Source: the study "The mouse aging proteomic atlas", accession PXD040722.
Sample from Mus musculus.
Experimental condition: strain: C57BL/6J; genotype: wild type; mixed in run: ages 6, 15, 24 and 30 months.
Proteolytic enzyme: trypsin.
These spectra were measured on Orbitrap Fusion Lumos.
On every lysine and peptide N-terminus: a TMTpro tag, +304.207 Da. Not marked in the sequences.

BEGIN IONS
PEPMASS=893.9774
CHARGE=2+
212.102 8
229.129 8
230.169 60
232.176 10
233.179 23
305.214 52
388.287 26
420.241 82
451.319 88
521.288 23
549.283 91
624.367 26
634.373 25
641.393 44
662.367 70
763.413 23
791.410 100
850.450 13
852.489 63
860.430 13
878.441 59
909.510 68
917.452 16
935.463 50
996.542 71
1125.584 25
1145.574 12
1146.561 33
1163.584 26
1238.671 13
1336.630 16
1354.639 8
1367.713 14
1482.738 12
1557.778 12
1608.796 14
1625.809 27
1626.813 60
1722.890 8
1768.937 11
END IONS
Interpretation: DELESGPNW[+3.9949]K
Assignment confidence: 0.90
Modifications: oxidation to kynurenine on W9 | Elemental formula: C66[13C]14H125N15[15N]4O26 | Mass error: +0.5 ppm | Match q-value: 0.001 | Neutral mass: 1785.940 Da | Order taken from the database: P7-N8
Peaks accounted for: 212.10 (int. PN) | 305.21 (cleaved tag) | 420.24 (b1) | 451.32 (y1) | 521.29 (a2) | 549.28 (b2) | 624.37 (y2-NH3) | 634.37 (a3) | 641.39 (y2) | 662.37 (b3) | 763.41 (a4) | 791.41 (b4) | 850.45 (a5) | 852.49 (y4) | 860.43 (b5-H2O) | 878.44 (b5) | 909.51 (y5) | 917.45 (b6-H2O) | 935.46 (b6) | 996.54 (y6) | 1125.58 (y7) | 1146.56 (b8) | 1238.67 (y8) | 1336.63 (b9) | 1367.71 (y9)